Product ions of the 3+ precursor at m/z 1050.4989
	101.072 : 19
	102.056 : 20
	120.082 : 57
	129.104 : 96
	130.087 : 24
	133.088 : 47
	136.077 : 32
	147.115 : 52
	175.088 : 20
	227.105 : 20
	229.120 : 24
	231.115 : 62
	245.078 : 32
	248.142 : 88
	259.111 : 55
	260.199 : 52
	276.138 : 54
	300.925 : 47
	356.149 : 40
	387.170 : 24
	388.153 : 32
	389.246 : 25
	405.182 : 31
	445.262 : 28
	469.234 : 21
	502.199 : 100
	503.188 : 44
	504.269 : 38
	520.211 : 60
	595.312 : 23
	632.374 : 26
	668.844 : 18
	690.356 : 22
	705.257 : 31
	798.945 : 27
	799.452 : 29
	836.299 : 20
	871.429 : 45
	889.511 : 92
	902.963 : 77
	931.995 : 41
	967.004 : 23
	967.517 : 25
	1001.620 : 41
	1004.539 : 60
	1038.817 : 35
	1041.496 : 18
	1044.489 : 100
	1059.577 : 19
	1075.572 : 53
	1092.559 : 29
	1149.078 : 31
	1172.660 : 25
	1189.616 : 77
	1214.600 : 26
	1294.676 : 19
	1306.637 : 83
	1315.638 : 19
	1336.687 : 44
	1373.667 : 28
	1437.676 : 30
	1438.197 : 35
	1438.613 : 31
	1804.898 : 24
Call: QFEDWM[Oxidation]NSYKPEELFNADGSLKDELK
Certainty: 65%
Could also be: QFEDW[Oxidation]MNSYKPEELFNADGSLKDELK 35%
These differ only in where the modification sits.
Identified fragments for the leading candidate: a1 = 101.072, Imm-E = 102.056, Imm-F = 120.082, y1-18 = 129.104, y1-17 = 130.087, Imm-Y = 136.077, y1 = 147.115, int(PE) = 227.105, int(ED) = 245.078, a2 = 248.142, b2-17 = 259.111, y2 = 260.199, b2 = 276.138, int(PEE) = 356.149, b3-18 = 387.170, b3-17 = 388.153, y3 = 389.246, b3 = 405.182, y8^2+ = 445.262, int(PEEL) = 469.234, b4-18 = 502.199, b4-17 = 503.188, y4 = 504.269, b4 = 520.211, y11^2+ = 595.312, y5 = 632.374, y12^2+ = 668.844, b6-17 = 836.299, y8 = 889.511, y16^2+ = 902.963, y17^2+ = 967.004, y9 = 1004.539, p-18^3+ = 1044.489, y10 = 1075.572, y20^2+ = 1149.078, y11 = 1189.616, y22-18^2+ = 1306.637, y22^2+ = 1315.638, y12 = 1336.687, y24^2+ = 1437.676, y16 = 1804.898

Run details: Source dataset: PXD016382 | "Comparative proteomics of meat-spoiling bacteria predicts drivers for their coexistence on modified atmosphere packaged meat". Recorded for this sample: material: bacterial cells; medium: meat simulation medium; time: exponential growth phase. Digestion of the proteins employed trypsin. Spectra from Q Exactive HF-X, fragmentation method HCD.